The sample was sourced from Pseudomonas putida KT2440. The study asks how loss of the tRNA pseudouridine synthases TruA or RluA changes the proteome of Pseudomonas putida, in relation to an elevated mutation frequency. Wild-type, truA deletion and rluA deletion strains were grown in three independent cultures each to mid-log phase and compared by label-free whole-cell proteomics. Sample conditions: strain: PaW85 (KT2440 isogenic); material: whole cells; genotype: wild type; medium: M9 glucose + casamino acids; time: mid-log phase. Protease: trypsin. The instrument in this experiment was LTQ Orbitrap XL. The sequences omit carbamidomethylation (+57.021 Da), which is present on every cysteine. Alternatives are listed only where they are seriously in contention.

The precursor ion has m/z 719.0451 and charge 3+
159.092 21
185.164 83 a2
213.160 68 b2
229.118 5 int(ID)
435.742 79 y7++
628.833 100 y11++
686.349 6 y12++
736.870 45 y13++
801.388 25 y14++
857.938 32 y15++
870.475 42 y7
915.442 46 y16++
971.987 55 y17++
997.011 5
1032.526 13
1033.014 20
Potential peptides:
1. LVIDLETN(deam)GTLDPEEAIRR: 90%
Monoisotopic mass: 2154.1168 Da; Intensity explained: 91%; Cleavages seen: 8 of 18; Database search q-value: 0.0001; Protein match: DNA-directed RNA polymerase subunit alpha (rpoA, Q88QL1); Protein positions: 200-218; Taxon: Pseudomonas putida; Neutral mass: 2154.113 Da; Order not fixed by the main ion series: L1-V2, G9-D12, P13-R19